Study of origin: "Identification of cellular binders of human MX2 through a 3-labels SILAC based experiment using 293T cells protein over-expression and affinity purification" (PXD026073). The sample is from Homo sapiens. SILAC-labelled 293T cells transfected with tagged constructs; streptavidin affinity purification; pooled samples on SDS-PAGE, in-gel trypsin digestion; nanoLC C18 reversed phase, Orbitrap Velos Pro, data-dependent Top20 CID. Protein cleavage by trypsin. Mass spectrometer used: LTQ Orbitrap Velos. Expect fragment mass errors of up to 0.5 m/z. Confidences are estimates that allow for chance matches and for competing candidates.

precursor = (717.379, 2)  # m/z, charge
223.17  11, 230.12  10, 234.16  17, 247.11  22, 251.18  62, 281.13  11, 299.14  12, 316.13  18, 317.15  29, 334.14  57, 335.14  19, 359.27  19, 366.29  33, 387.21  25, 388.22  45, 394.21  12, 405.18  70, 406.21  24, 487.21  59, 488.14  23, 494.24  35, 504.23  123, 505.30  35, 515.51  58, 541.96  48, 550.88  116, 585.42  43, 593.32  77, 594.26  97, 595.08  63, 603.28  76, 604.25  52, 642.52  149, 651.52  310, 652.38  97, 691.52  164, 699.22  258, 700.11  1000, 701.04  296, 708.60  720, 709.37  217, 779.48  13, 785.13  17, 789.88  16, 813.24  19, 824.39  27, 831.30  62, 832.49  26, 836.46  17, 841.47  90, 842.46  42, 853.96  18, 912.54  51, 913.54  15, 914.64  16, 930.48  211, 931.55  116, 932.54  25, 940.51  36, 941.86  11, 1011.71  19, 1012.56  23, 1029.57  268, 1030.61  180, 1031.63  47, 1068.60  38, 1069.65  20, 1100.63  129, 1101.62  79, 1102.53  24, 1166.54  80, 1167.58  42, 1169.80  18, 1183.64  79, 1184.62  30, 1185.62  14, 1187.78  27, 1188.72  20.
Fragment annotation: y2 247.11 | y3 334.14 | y4 405.18 | y5 504.23 | y6 603.28 | y8 841.47 | y9 940.51 | y10 1068.60 | y11 1183.64 | b2 251.18 | b3 366.29 | b4 494.24 | b5 593.32 | b7 831.30 | b8 930.48 | b9 1029.57 | b10 1100.63 | b10++ 550.88 | b11 1187.78 | b11++ 594.26 | b12++ 651.52 | y3-NH3 317.15 | y4-H2O 387.21 | y4-NH3 388.22 | y5-NH3 487.21 | y8-NH3 824.39 | y11-NH3 1166.54 | b8-H2O 912.54 | b9-NH3 1012.56 | b12-H2O++ 642.52 | a2 223.17 | prec-H2O++ 708.60 | y4 iso1 406.21 | y5-NH3 iso1 488.14 | y5 iso1 505.30 | b7 iso1 832.49 | y8 iso1 842.46 | b8 iso1 931.55 | b9 iso1 1030.61 | y10 iso1 1069.65 | b10 iso1 1101.62 | y11-NH3 iso1 1167.58 | y11 iso1 1184.62 | b11 iso1 1188.72
First choice: LHDKVHTVVASNN
Certainty: confident, 99%
Mods: none
Share of listed intensity explained: 59%
Protein match: Propionyl-CoA carboxylase alpha chain, mitochondrial (PCCA, P05165)
Organism: Homo sapiens
Neutral mass: 1432.743 Da